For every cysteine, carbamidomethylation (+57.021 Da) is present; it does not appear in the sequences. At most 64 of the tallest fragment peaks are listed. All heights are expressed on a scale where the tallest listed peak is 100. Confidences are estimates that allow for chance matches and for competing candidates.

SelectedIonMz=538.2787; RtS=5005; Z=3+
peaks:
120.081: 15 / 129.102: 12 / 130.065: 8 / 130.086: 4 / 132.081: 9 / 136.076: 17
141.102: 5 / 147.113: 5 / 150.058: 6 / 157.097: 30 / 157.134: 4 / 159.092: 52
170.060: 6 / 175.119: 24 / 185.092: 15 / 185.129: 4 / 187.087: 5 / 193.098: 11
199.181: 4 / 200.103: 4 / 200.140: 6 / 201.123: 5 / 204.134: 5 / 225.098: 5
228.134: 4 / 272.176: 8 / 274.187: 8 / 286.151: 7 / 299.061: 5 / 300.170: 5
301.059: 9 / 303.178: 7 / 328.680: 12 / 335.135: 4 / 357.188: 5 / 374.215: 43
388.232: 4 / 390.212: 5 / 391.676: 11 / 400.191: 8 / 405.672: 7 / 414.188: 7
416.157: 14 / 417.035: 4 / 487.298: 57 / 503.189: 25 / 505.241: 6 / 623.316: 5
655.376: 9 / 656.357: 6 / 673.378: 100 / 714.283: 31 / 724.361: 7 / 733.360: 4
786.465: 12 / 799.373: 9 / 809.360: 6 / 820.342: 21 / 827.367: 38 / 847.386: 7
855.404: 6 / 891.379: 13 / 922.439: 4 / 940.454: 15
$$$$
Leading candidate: DYHSPNLLWLAQR
Match confidence: 99%
Mods: none
Backbone bonds with an ion: 9 of 12
Protein match: tRNA threonylcarbamoyladenosine biosynthesis protein TsaE (tsaE, A0A3G8M1V1)
Neutral mass: 1611.814 Da
Fragment assignments: imm(Y) 136.076, internal SP-28 157.097, internal LA-28 157.134, imm(W) 159.092, y1 175.119, internal SP 185.092, internal LA 185.129, internal AQ 200.103, internal NL-28 200.140, internal HS 225.098, internal NL 228.134, internal LW-28 272.176, y2-17 286.151, internal LW 300.170, y2 303.178, y5-17(2+) 328.680, y3-17 357.188, y3 374.215, b7-17(2+) 405.672, b7(2+) 414.188, b3 416.157, y4 487.298, b4 503.189, y5-17 656.357, y5 673.378, b6 714.283, y6 786.465, a7 799.373, b7-18 809.360, b7 827.367, b8-18 922.439, b8 940.454

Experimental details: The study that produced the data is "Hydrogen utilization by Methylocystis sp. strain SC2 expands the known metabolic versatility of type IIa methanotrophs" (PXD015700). This one is from Methylocystis hydrogenophila. Recorded for this sample: strain: SC2; material: cells. The proteins had been digested by trypsin. Instrument of acquisition: Q Exactive.